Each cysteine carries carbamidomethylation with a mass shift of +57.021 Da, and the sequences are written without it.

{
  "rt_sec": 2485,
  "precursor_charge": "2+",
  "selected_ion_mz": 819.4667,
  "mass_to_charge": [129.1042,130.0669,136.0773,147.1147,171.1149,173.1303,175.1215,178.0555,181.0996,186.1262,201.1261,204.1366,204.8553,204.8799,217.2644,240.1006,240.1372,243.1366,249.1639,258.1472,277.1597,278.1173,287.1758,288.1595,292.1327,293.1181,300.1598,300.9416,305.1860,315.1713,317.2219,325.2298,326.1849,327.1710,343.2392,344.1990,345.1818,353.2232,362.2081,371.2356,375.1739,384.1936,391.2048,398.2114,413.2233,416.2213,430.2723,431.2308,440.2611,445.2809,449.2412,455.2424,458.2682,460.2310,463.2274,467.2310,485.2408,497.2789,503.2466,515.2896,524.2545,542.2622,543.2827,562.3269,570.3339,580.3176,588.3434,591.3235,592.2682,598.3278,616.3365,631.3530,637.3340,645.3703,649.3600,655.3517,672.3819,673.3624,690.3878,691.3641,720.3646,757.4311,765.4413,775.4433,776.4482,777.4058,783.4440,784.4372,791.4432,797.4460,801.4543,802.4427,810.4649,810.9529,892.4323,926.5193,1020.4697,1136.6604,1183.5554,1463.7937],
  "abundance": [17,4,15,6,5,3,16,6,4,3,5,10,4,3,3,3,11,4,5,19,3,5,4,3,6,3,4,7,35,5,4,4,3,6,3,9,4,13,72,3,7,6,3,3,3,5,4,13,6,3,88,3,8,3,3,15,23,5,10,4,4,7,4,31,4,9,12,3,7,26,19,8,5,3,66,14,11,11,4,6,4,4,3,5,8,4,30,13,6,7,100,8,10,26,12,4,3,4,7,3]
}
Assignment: RTGASVSGPIPLPTER
How sure: probable, 90%
Close rivals: none in contention
Modifications: none
Molecular formula: C70H120N22O23
Calculated mass: 1636.8897 Da
Error: +17.8 ppm
Intensity explained: 11%
Cleavages seen: 3 of 15
Order not shown by the fragments: R1-I10, P11-L12, P13-E15
Peak identities: {"175.1215": "y1", "398.2114": "b9-H2O(2+)", "455.2424": "b5-H2O", "485.2408": "y4-NH3", "598.3278": "y5-NH3", "810.4649": "p-H2O(2+)", "810.9529": "p-NH3(2+)", "926.5193": "b10", "1136.6604": "b12", "1463.7937": "b15"}

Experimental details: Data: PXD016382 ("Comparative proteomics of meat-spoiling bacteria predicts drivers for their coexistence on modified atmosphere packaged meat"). The sample: material: bacterial cells; medium: meat simulation medium; time: exponential growth phase. Digestion of the proteins employed trypsin. Instrument: Q Exactive HF-X; fragmentation: HCD.